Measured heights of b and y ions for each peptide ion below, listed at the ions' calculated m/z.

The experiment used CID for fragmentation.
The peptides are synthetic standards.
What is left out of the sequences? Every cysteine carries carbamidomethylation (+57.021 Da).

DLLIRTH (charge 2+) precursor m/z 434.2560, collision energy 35
156.0768 100 y1
229.1183 529 b2
257.1244 50 y2
263.6584 20 y4++
320.2005 759 y5++
342.2024 290 b3
376.7425 360 y6++
413.2256 460 y3
455.2864 30 b4
526.3096 999 y4
611.3875 70 b5
639.3937 769 y5
712.4352 130 b6

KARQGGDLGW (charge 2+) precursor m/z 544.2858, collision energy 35
200.1394 34 b2
205.0972 491 y1
262.1186 322 y2
299.6746 17 b6++
356.2405 102 b3
357.1881 288 b7++
375.2027 254 y3
413.7301 610 b8++
442.2408 796 b9++
444.7198 102 y8++
480.2383 85 y9++
484.2990 102 b4
490.2296 51 y4
598.3420 68 b6
713.3689 999 b7
732.3311 51 y7
826.4530 288 b8
883.4744 322 b9
888.4323 152 y8
959.4694 339 y9

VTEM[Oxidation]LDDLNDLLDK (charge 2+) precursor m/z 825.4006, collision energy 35
262.1397 110 y2
330.1660 20 b3
375.2238 200 y3
473.2480 50 y8++
477.2014 90 b4
488.3079 170 y4
530.7615 20 y9++
587.3035 30 y10++
590.2854 140 b5
603.3348 260 y5
660.8212 170 y11++
705.3124 190 b6
717.3777 490 y6
725.3425 380 y12++
775.8663 280 y13++
830.4618 110 y7
933.4234 160 b8
945.4888 460 y8
1047.4663 90 b9
1060.5157 999 y9
1162.4933 120 b10
1173.5997 470 y10
1275.5773 140 b11
1320.6351 250 y11
1388.6614 130 b12
1449.6777 90 y12
1503.6884 90 b13

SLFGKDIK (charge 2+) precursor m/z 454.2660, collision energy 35
147.1128 50 y1
201.1234 60 b2
260.1969 739 y2
348.1918 20 b3
354.2080 160 y6++
375.2238 10 y3
405.2133 20 b4
410.7500 20 y7++
533.3082 50 b5
560.3402 80 y5
648.3351 999 b6
707.4086 230 y6
761.4192 30 b7

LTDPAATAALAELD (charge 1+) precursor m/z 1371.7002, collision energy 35
569.2930 20 b6
631.3297 10 y6
670.3406 50 b7
741.3777 90 b8
803.4146 10 y8
812.4149 160 b9
874.4517 20 y9
925.4989 280 b10
996.5360 350 b11
1042.5415 100 y11
1125.5786 729 b12
1238.6627 999 b13

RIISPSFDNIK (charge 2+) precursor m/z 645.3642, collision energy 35
260.1969 80 y2
270.1924 30 b2
374.2398 340 y3
383.2765 250 b3
401.2345 20 b7++
454.2296 10 y8++
458.7480 40 b8++
470.3085 310 b4
489.2667 70 y4
515.7695 100 b9++
572.3115 260 b10++
636.3351 789 y5
654.3933 160 b6
723.3672 20 y6
801.4617 280 b7
820.4199 130 y7
907.4520 120 y8
916.4887 999 b8
1020.5360 40 y9
1030.5316 859 b9
1133.6201 90 y10
1143.6157 579 b10